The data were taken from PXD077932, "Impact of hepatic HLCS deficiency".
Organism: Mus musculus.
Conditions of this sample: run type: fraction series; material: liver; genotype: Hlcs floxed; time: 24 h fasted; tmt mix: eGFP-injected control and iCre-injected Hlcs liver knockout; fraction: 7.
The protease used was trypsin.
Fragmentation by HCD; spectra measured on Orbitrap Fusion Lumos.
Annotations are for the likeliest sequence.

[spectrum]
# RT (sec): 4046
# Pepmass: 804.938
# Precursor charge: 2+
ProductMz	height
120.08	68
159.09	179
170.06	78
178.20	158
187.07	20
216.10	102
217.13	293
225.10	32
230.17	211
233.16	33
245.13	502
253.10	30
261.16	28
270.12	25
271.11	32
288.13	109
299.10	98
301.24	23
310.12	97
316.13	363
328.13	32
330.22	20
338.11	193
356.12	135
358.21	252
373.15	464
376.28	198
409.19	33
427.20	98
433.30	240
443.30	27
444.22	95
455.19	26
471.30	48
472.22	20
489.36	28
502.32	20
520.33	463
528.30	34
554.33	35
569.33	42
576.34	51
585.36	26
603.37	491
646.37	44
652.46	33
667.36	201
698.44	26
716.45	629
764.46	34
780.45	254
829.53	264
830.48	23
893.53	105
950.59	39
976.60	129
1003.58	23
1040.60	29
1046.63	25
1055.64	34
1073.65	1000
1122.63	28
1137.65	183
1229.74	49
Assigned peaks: 376.28 y1 +K(+229.16), 433.30 y2 +G, 520.33 y3 +S, 667.36 y4 +M(+15.99), 780.45 y5 +L, 893.53 y6 +I, 1040.60 y7 +F, 1137.65 y8 +P, 569.33 y8++, 316.13 b2 +WE, 373.15 b3 +G, 472.22 b4 +V, 502.32 y3-H2O, 603.37 y4-CH4SO, 716.45 y5-CH4SO, 829.53 y6-CH4SO, 976.60 y7-CH4SO, 1073.65 y8-CH4SO, 1229.74 y10-CH4SO, 288.13 a2, 444.22 a4, 358.21 internal PFI, 471.30 internal PFIL, 120.08 immonium F, 159.09 immonium W, 230.17 tag ion
Peptide call: WEGVPFILM(+15.99)SGK(+229.16) (99%)
Chemical formula: C73[13C]4H118N15[15N]O19S
Calculated mass: 1607.8584 Da
Explained intensity: 70%
Bond coverage: 10 of 11